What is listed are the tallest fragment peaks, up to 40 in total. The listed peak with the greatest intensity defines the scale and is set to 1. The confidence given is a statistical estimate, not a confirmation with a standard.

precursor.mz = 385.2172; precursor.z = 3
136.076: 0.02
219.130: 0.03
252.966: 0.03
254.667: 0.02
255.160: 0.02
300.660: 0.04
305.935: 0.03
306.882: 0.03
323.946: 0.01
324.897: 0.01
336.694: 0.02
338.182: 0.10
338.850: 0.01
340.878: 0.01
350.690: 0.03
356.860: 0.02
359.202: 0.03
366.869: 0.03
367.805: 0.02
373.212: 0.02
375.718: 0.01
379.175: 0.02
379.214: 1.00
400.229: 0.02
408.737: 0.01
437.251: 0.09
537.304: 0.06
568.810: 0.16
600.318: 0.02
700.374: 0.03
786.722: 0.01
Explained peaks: 338.18 (y2 +YR); 437.25 (y3 +V); 219.13 (y3 2+); 600.32 (y4 +Y); 300.66 (y4 2+); 359.20 (b6 2+); 408.74 (b7 2+ +V); 537.30 (b5-NH3); 700.37 (b6-NH3); 350.69 (b6-NH3 2+); 400.23 (b7-NH3 2+); 379.21 (precursor-H2O 3+); 136.08 (imm(Y))
Sequence: QTKPVYVYR
Confidence: highly likely
Molecular formula: C54H84N14O14 | Precursor error: +0.5 ppm | Protein match: Transcriptional regulator ATRX (ATRX, P46100) | Protein's organism: Homo sapiens | Residues whose order the peaks leave open: Q1-V5, Y8-R9

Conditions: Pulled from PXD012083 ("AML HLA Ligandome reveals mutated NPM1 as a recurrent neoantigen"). Taxonomy: Homo sapiens. Conditions of this sample: material: peripheral blood mononuclear cells; clinical group: acute myeloid leukemia; extract: HLA-bound peptides (immunoprecipitation). Enzyme field: none; sample not digested. Fragmentation by CID.